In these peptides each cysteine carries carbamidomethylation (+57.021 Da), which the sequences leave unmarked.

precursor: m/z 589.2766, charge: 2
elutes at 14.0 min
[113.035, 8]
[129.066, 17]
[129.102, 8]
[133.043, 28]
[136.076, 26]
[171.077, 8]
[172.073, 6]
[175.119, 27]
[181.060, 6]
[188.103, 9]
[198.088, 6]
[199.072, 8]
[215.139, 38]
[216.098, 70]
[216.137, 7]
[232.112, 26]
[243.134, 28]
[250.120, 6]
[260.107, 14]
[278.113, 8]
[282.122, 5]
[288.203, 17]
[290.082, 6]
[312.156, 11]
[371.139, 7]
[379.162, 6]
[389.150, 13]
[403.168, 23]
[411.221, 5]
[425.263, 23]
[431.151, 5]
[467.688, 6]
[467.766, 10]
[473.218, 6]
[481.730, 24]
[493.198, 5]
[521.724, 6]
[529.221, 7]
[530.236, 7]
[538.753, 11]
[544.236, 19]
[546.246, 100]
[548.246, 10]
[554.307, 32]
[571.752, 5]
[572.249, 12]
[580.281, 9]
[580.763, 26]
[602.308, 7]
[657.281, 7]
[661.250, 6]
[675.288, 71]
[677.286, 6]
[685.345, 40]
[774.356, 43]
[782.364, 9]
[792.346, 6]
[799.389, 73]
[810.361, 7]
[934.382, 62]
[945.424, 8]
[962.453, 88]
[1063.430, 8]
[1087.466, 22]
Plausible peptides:
1) TNYNMEHIR (confidence 0.99)
Modifications: none
Molecular formula: C49H76N16O16S
Theoretical neutral mass: 1176.5346 Da
Mass error: +3.4 ppm
Share of listed intensity explained: 43%
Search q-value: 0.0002
Source protein: Alpha-actinin-1 (Actn1, Q7TPR4)
Observed mass: 1176.539 Da
Order taken from the database: none
Identified fragments:
[113.035, 8] <?>
[129.066, 17] <?>
[129.102, 8] <?>
[133.043, 28] <?>
[136.076, 26] <immonium Y>
[171.077, 8] <?>
[172.073, 6] <?>
[175.119, 27] <y1>
[181.060, 6] <?>
[188.103, 9] <a2>
[198.088, 6] <b2-H2O>
[199.072, 8] <b2-NH3>
[215.139, 38] <?>
[216.098, 70] <b2>
[216.137, 7] <?>
[232.112, 26] <?>
[243.134, 28] <?>
[250.120, 6] <internal-NY-CO>
[260.107, 14] <?>
[278.113, 8] <internal-NY>
[282.122, 5] <?>
[288.203, 17] <y2>
[290.082, 6] <?>
[312.156, 11] <?>
[371.139, 7] <?>
[379.162, 6] <b3>
[389.150, 13] <?>
[403.168, 23] <?>
[411.221, 5] <?>
[425.263, 23] <y3>
[431.151, 5] <?>
[467.688, 6] <?>
[467.766, 10] <?>
[473.218, 6] <y7-NH3^2>
[481.730, 24] <y7^2>
[493.198, 5] <?>
[521.724, 6] <?>
[529.221, 7] <?>
[530.236, 7] <y8-NH3^2>
[538.753, 11] <y8^2>
[544.236, 19] <?>
[546.246, 100] <?>
[548.246, 10] <?>
[554.307, 32] <y4>
[571.752, 5] <?>
[572.249, 12] <?>
[580.281, 9] <?>
[580.763, 26] <prec-NH3^2>
[602.308, 7] <?>
[657.281, 7] <?>
[661.250, 6] <?>
[675.288, 71] <?>
[677.286, 6] <?>
[685.345, 40] <y5>
[774.356, 43] <?>
[782.364, 9] <y6-NH3>
[792.346, 6] <?>
[799.389, 73] <y6>
[810.361, 7] <?>
[934.382, 62] <?>
[945.424, 8] <y7-NH3>
[962.453, 88] <y7>
[1063.430, 8] <?>
[1087.466, 22] <?>

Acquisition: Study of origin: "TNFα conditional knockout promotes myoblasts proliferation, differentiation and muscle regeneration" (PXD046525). The sample under study is from Mus musculus. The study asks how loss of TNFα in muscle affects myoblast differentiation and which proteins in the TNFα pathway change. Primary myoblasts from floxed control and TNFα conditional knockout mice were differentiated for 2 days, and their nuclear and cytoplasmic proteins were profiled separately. Conditions of this sample: material: primary myoblasts; genotype: floxed control (Tnf flox); time: 2 days differentiation; extract: cytoplasmic protein fraction. The digest was prepared with trypsin. MS/MS on Orbitrap Exploris 480, fragmentation by HCD.